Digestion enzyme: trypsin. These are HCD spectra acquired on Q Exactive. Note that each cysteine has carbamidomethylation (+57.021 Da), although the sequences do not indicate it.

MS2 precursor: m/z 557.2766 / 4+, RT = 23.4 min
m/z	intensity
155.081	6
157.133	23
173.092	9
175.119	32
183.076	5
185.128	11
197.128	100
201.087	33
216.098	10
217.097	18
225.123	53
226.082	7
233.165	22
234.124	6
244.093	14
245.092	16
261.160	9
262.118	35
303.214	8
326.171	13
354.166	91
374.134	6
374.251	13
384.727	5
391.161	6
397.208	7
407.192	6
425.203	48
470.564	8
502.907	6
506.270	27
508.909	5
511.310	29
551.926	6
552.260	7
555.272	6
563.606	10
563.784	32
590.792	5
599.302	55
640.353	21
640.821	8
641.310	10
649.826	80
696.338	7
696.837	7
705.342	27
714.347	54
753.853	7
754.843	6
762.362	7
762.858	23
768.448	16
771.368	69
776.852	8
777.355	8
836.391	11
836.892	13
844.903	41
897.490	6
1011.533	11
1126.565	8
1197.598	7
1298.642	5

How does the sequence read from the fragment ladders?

The precursor appears at m/z 557.2766 with charge 4+; its neutral mass is 2225.077 Da.

y fragments, read from the C-terminus, starting with one water and one proton (19.018):
y1 175.119: +156.101 = R
y2 303.214: +128.095 = K
y3 374.251: +71.037 = A
y4 511.310: +137.059 = H
y5 640.353: +129.043 = E
y6 768.448: +128.095 = K
y7 897.490: +129.042 = E
y8 1011.533: +114.043 = N
y9 1126.565: +115.032 = D
y10 1197.598: +71.033 = A
y11 1298.642: +101.044 = T
Remaining mass between the last y ion and MH+: 927.44 = an open gap

The b ladder begins at 1.007 (a proton) and is read from the N-terminus:
b 225.123: +224.116 = an open gap
b 354.166: +129.043 = E
b 425.203: +71.037 = A

Given the precursor mass, the b ion at 425.203 and the y ion at 1298.642 break bonds that are 503.25 apart: an open gap

Reading, N- to C-terminus: [224.116]EA[503.25]TADNEKEHAKR (unresolved stretches are given as masses).

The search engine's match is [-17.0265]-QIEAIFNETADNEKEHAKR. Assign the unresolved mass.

[-17.0265]-QI accounts for the 224.116 gap (calc. 224.116).
IFNE accounts for the 503.25 gap (calc. 503.238).
The peptide's calculated mass is 2225.071 Da.

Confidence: very strong
Peak identities:
| m/z | ion |
|---|---|
| 197.13 | a2 |
| 354.17 | b3 |
| 649.83 | y11 2+ |
| 771.37 | y13 2+ |
| 599.30 | y10 2+ |
| 714.35 | y12 2+ |
| 225.12 | b2 |
| 425.20 | b4 |
| 844.90 | y14 2+ |
| 262.12 | int(FN) |
| 201.09 | int(EA) |
| 175.12 | y1 |
| 563.78 | y9 2+ |
| 511.31 | y4 |
| 705.34 | y12-H2O 2+ |
| 506.27 | y8 2+ |
| 157.13 | int(AI-CO) |
| 762.86 | y13-NH3 2+ |
| 233.17 | int(IF-CO) |
| 640.35 | y5 |
| 768.45 | y6 |
| 244.09 | int(NE) |
| 836.89 | y14-NH3 2+ isotope |
| 374.25 | y3 |
| 326.17 | a3 |
| 836.39 | y14-NH3 2+ |
| 185.13 | int(AI) |
| 1011.53 | y8 |
| 563.61 | y14 3+ |
| 216.10 | int(NE-CO) |
| 641.31 | y11-NH3 2+ |
| 173.09 | int(TA) |
| 261.16 | int(IF) |
| 303.21 | y2 |
| 1126.57 | y9 |
| 640.82 | y11-H2O 2+ |
| 762.36 | y13-H2O 2+ |
| 1197.60 | y10 |
| 226.08 | int(NE-H2O) |
| 397.21 | a4 |
| 391.16 | int(FNE) |
| 555.27 | y9-NH3 2+ |
| 234.12 | int(FN-CO) |
| 897.49 | y7 |
| 407.19 | b4-H2O |
| 155.08 | int(TA-H2O) |
| 590.79 | y10-NH3 2+ |
| 1298.64 | y11 |
| 183.08 | int(EA-H2O) |
| 384.73 | y6 2+ |